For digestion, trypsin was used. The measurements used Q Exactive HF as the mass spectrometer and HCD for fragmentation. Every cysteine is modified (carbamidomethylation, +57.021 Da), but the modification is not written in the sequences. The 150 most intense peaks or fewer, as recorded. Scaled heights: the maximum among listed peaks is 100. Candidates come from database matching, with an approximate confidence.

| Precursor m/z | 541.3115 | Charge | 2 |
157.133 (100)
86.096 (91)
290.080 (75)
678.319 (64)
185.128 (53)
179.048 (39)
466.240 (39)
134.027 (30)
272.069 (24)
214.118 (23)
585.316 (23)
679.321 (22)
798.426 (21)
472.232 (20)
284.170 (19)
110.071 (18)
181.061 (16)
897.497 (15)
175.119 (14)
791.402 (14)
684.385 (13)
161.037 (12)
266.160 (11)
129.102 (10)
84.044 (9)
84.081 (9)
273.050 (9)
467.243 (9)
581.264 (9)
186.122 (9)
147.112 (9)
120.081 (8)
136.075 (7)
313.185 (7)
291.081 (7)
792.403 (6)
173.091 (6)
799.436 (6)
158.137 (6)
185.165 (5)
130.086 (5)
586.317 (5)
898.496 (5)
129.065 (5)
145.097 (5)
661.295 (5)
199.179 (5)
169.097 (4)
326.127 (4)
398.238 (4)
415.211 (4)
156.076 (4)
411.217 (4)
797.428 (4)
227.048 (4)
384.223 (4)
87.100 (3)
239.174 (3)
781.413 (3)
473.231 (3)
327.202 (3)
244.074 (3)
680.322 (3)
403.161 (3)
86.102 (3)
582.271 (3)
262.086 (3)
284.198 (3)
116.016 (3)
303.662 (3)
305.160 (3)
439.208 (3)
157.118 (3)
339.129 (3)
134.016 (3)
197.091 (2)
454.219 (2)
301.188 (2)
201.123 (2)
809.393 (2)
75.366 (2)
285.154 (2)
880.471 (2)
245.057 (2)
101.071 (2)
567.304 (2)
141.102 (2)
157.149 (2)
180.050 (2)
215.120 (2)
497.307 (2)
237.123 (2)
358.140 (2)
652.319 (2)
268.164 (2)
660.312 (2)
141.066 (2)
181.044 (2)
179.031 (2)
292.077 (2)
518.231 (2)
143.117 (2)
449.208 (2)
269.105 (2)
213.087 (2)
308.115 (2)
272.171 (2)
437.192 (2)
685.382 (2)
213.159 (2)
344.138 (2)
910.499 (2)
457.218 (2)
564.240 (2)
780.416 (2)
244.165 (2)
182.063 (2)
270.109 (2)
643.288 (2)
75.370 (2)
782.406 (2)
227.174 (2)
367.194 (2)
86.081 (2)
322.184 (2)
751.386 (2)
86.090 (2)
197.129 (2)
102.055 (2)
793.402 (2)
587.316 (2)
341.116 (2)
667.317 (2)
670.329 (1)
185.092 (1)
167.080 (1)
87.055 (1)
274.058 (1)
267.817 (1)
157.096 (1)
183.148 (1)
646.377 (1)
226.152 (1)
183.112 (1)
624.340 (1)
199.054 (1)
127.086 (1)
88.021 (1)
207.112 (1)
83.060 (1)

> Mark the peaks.
84.081: imm(K-NH3)
86.096: imm(L/I)
87.055: imm(N)
87.100: imm(L/I) isotope
110.071: imm(H)
129.102: y1-H2O
130.086: y1-NH3
147.112: y1
157.133: a2
158.137: a2 isotope
185.128: b2
266.160: y2-H2O
284.170: y2
284.198: b3
313.185: int. VNV
326.127: int. GMH
327.202: int. IVN
384.223: int. NVIG
398.238: b4
415.211: y3
439.208: int. IGMH
454.219: y4-H2O
472.232: y4
473.231: y4 isotope
497.307: b5
585.316: y5
586.317: y5 isotope
587.316: y5 2nd isotope
684.385: y6
798.426: y7
799.436: y7 isotope
880.471: y8-NH3
897.497: y8
898.496: y8 isotope

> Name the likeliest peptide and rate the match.
AIVNVIGMHK, confident, 99%